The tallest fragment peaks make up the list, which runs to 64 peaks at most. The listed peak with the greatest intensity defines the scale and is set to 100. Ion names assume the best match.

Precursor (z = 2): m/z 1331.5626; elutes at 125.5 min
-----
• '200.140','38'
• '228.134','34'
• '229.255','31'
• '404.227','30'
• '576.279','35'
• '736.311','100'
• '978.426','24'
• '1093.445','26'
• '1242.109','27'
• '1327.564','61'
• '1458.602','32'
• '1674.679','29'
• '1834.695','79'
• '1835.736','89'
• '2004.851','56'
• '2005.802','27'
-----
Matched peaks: y3 +WAK at 404.227 | y5 +GD at 576.279 | y6 +C[Carbamidomethyl] at 736.311 | y8 +EI at 978.426 | y9 +D at 1093.445 | y11 +SF at 1327.564 | y12 +M at 1458.602 | y14 +DT at 1674.679 | y15 +C[Carbamidomethyl] at 1834.695 | b2 +NL at 228.134 | a2 at 200.140
Top hit: NLSNQTGIC[Carbamidomethyl]DTMSFDEIC[Carbamidomethyl]GDWAK (secure)
Modified residues: carbamidomethylation on C9 and carbamidomethylation on C18
Monoisotopic mass: 2661.1145 Da
Organism: Caenorhabditis elegans
Residues the ladder does not order: N1-L2, S3-I8, D10-T11, S13-F14, E16-I17, G19-D20, W21-K23

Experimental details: The sample was prepared from Caenorhabditis elegans. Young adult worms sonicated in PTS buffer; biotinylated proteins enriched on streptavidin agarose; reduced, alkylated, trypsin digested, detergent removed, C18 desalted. Digestion enzyme: trypsin. MS2 spectra: HCD, acquired on Q Exactive HF.